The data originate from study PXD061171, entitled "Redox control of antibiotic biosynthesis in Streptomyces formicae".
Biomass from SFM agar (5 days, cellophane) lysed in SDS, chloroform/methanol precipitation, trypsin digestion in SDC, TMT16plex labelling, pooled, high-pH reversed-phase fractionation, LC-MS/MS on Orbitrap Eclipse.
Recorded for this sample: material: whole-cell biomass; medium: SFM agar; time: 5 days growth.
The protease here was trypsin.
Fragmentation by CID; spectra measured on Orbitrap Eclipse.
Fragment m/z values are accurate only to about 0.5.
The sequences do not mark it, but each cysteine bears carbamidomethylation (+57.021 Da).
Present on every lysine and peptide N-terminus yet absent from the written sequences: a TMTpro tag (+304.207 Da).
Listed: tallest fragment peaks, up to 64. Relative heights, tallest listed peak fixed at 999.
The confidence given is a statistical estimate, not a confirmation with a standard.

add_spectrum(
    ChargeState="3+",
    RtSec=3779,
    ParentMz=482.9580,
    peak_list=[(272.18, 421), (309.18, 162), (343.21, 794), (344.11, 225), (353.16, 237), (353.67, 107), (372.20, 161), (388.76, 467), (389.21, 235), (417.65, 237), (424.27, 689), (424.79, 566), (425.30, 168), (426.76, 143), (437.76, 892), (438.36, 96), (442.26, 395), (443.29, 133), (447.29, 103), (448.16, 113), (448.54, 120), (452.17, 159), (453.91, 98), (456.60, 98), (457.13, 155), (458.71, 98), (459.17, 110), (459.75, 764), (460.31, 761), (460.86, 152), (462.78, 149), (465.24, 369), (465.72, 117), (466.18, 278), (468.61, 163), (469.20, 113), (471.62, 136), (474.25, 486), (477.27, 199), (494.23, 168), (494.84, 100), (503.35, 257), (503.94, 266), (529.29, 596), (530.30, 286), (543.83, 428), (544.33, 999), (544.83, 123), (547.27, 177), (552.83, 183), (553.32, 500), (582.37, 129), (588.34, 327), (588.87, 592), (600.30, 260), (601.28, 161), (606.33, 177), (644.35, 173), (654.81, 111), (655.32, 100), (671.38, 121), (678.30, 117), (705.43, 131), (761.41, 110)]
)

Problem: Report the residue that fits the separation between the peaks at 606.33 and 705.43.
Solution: The gap amounts to 99.10; the matching residue is valine (V) at residue mass 99.07.

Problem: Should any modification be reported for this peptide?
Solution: Negative.

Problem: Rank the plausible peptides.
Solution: TSIVAAASVAPR
Probability correct: 99%

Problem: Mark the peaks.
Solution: y2 +PR = 272.18, y3 +A = 343.21, y4 +V = 442.26, y5 +S = 529.29, y6 +A = 600.30, y7 +A = 671.38, b3 +TSI = 606.33, b4 +V = 705.43, b7++ +AAA = 459.75, b8++ +S = 503.35, b9++ +V = 553.32, b9-H2O++ = 543.83, a2 = 465.24, b6++ or y4-H2O = 424.27, b10++ or b3-H2O = 588.34, y4 iso1 = 443.29

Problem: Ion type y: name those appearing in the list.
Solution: y2, y3, y4, y5, y6 and y7.

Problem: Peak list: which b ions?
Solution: b3, b4, b7, b8 and b9.